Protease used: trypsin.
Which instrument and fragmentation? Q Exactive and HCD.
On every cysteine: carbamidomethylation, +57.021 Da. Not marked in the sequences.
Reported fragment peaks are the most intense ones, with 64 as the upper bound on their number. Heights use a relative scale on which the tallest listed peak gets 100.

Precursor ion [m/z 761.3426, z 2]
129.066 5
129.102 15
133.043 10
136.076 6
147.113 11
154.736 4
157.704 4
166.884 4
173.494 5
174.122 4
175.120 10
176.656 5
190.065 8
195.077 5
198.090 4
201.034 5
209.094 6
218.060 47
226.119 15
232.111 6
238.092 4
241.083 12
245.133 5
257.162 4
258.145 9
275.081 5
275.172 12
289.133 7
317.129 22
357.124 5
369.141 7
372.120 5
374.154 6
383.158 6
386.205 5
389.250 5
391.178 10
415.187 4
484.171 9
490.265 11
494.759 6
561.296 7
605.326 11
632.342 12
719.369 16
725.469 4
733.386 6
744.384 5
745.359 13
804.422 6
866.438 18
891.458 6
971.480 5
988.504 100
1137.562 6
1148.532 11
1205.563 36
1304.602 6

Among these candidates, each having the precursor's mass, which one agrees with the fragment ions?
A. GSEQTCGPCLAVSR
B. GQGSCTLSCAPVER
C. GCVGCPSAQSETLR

Best fit: C

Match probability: 0.99
Peaks accounted for: y9 = 988.504; b2 = 218.060; y11 = 1205.563; b3 = 317.129; y5 = 605.326; y10 = 1148.532; y1 = 175.120; immonium C(cam) = 133.043; a2 = 190.065; a3 = 289.133; y8 = 891.458; b4 = 374.154; y7 = 804.422; y6 = 733.386; y9++ = 494.759; y3 = 389.250; y9-NH3 = 971.480